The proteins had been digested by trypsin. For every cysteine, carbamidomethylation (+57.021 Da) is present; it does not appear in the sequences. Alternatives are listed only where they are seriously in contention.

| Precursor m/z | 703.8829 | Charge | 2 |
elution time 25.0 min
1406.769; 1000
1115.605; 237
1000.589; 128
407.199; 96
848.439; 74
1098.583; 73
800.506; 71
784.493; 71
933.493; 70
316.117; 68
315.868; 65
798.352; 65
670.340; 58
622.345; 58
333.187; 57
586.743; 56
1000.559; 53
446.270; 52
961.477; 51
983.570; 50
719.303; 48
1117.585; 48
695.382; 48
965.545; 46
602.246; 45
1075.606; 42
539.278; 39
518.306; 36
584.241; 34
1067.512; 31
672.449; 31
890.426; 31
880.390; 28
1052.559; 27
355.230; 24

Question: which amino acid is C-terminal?
That is arginine (R).

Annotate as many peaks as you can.
316.12 = DAE internal | 333.19 = y3 | 407.20 = b3 | 446.27 = y4 | 622.35 = y11++ | 672.45 = y6 | 695.38 = parent-NH3++ | 800.51 = y7 | 983.57 = y9-NH3 | 1000.59 = y9 | 1098.58 = y10-NH3 | 1115.61 = y10 | 1406.77 = parent

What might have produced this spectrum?
YKDAEQLLLSAR
Match confidence: 0.99

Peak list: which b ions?
b3.